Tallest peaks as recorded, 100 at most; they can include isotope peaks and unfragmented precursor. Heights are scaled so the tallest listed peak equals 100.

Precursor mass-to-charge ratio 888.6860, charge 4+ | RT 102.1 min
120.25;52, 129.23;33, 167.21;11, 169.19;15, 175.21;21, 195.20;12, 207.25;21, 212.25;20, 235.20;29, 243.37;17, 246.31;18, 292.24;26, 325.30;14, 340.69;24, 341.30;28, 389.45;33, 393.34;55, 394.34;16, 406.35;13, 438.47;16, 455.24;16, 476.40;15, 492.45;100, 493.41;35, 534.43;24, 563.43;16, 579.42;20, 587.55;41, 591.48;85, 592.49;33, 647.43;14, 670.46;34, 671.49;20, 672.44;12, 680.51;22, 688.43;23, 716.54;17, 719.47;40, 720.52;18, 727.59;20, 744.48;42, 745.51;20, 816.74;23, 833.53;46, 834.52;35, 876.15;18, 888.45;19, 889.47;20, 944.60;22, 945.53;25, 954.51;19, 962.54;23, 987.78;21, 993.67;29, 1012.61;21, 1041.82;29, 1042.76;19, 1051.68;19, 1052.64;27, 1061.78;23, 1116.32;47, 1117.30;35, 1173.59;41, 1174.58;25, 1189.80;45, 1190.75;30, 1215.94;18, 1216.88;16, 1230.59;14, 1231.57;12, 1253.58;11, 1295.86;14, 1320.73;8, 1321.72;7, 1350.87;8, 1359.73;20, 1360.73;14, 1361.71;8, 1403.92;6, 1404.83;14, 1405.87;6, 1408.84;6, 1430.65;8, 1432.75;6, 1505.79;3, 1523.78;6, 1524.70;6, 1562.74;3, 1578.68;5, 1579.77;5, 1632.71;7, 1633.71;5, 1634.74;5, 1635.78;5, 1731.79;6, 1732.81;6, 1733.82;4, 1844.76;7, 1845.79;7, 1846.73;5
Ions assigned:
y1 +R 175.21
y2 +A 246.31
y3 +F 393.34
y4 +V 492.45
y5 +V 591.48
y6 +Q 719.47
y7 +N 833.53
y8 +E 962.54
y18^2+ 1061.78
y24^2+ 1404.83
b2 +FS 235.20
b6 744.48
b8 +PI 954.51
b10 +FE 1230.59
b11 +E 1359.73
b11^2+ 680.51
b12 +A 1430.65
b14 +SD 1632.71
b15 +V 1731.79
b18^2+ +IKE 1051.68
b19^2+ +E 1116.32
b20^2+ +F 1189.80
b22^2+ +PN(+0.98) 1295.86
y8-H2O 944.60
y12-H2O 1432.75
y13-NH3 1562.74
y18-H2O^2+ 1052.64
a2 207.25
a5 579.42
b24^3+ or y8-NH3 945.53
imm. F 120.25
y3 M+1 394.34
y4 M+1 493.41
y5 M+1 592.49
y6 M+1 720.52
b6 M+1 745.51
b10 M+1 1231.57
b11 M+1 1360.73
b14 M+1 1633.71
b15 M+1 1732.81
Call: FSQMLHPIFEEASDVIKEEFPN(+0.98)ENQVVFAR - favoured or FSQMLHPIFEEASDVIKEEFPNENQVVFAR selected as M+1 - outside chance
The 1 Da shift has two readings: isotope or deamidation.
Neutral mass: 3550.715 Da

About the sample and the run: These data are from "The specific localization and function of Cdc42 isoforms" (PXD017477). The sample was taken from Homo sapiens. Experimental condition: strain: HEK; material: cell lysate; extract: GFP-Trap immunoprecipitation, on-bead trypsin/LysC digest; time: 2 days after transfection. For digestion, trypsin was used. Fragmentation by HCD; spectra measured on Orbitrap Fusion. Low-resolution MS/MS; allow 0.5 m/z on fragment masses.